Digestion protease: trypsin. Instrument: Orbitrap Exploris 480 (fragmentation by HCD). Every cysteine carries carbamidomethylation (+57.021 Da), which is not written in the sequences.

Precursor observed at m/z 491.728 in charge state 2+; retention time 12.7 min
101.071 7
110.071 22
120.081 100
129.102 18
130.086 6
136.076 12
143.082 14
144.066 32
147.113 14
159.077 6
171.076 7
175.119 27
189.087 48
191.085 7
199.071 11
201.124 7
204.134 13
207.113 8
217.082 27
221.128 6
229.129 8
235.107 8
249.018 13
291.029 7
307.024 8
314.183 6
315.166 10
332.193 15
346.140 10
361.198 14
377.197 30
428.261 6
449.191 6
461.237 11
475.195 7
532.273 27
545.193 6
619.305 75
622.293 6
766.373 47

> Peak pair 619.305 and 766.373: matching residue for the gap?
The gap amounts to 147.068; the matching residue is phenylalanine (F) at residue mass 147.068.

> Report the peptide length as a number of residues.
The peptide has 9 residues.

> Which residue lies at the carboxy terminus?
Lysine, i.e. K.

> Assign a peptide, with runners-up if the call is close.
DTFSAEQGK, 99%

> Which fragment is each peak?
147.113 y1 | 204.134 y2 | 332.193 y3 | 461.237 y4 | 532.273 y5 | 619.305 y6 | 766.373 y7 | 217.082 b2 | 129.102 y1-H2O | 130.086 y1-NH3 | 314.183 y3-H2O | 315.166 y3-NH3 | 199.071 b2-H2O | 346.140 b3-H2O | 189.087 a2 | 159.077 internal SA | 207.113 internal FS-CO | 235.107 internal FS | 101.071 imm. Q | 120.081 imm. F

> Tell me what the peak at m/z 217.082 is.
m/z 217.082 is b2: the first 2 residues (DT), charge 1+.

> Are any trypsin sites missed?
No missed cleavages.